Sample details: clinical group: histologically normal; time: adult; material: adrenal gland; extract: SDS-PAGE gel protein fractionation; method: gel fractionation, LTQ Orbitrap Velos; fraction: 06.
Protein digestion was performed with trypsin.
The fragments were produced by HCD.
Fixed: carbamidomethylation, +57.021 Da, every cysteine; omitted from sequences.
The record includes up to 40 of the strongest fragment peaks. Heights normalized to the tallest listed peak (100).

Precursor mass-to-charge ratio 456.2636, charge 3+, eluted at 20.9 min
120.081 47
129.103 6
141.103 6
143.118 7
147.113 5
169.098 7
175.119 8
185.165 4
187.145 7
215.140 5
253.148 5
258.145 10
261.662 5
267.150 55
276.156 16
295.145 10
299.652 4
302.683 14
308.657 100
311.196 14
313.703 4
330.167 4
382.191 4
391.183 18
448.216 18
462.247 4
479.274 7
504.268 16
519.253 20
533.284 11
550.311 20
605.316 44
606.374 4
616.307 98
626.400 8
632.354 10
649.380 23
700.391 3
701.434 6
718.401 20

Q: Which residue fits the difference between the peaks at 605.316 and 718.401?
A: It works out to 113.085, which fits leucine or isoleucine (L/I) (residue mass 113.084).

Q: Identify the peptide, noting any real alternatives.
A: [Carbamyl]-AVHKAVLTIDEK, near certain, 98%

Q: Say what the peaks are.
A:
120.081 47 n/a
129.103 6 y1-H2O+
141.103 6 n/a
143.118 7 n/a
147.113 5 y1+
169.098 7 n/a
175.119 8 n/a
185.165 4 n/a
187.145 7 n/a
215.140 5 n/a
253.148 5 n/a
258.145 10 y2-H2O+
261.662 5 n/a
267.150 55 n/a
276.156 16 y2+
295.145 10 n/a
299.652 4 n/a
302.683 14 n/a
308.657 100 n/a
311.196 14 n/a
313.703 4 n/a
330.167 4 internal TID
382.191 4 n/a
391.183 18 y3+
448.216 18 n/a
462.247 4 b4-NH3+
479.274 7 b4+
504.268 16 y4+
519.253 20 n/a
533.284 11 b5-NH3+
550.311 20 b5+
605.316 44 y5+
606.374 4 n/a
616.307 98 n/a
626.400 8 n/a
632.354 10 b6-NH3+
649.380 23 b6+
700.391 3 y6-H2O+
701.434 6 n/a
718.401 20 y6+

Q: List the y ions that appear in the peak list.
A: y1, y2, y3, y4, y5 and y6.

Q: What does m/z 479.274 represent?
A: The ion observed at m/z 479.274 is b4+. It represents the first 4 residues (AVHK), charge 1+.